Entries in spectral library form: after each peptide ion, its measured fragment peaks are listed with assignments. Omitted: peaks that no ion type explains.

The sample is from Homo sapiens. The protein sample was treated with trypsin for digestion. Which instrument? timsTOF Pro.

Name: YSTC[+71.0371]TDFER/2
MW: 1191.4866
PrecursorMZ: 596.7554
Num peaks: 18
223.107 5 a2
233.093 15 b2-H2O
304.161 5 y2
412.170 4 y6-H2O(2+)
434.208 7 y3-NH3
451.230 48 y3
471.707 9 y7(2+)
506.707 5 y8-NH3(2+)
566.256 34 y4
649.297 5 y5-H2O
667.305 88 y5
823.338 6 y6-H2O
841.350 86 y6
924.394 11 y7-H2O
942.398 100 y7
1011.422 4 y8-H2O
1012.404 8 y8-NH3
1029.427 63 y8
Certainty: high

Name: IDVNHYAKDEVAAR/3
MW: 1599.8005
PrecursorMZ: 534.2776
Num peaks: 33
252.110 8 int NH
273.135 8 int HY-CO
300.167 6 y3-NH3
301.130 8 int HY
317.195 29 y3
351.178 17 int VNH
394.719 9 y7(2+)
416.262 39 y4
466.208 27 int DVNH
486.211 11 int NHYA
500.260 8 int HYAK
511.771 8 y9(2+)
514.239 6 int VNHY
527.294 13 y5-H2O
545.305 66 y5
579.288 20 b5
580.299 50 y10(2+)
628.806 17 y11-NH3(2+)
637.319 43 y11(2+)
643.305 13 y6-NH3
660.332 82 y6
678.341 19 b12(2+)
686.852 32 y12(2+)
735.855 27 y13-NH3(2+)
742.347 10 b6
744.366 100 y13(2+)
788.428 41 y7
796.361 5 b7-NH3
813.388 9 b7
842.438 5 y8-NH3
859.463 90 y8
1022.526 64 y9
1159.585 13 y10
Certainty: high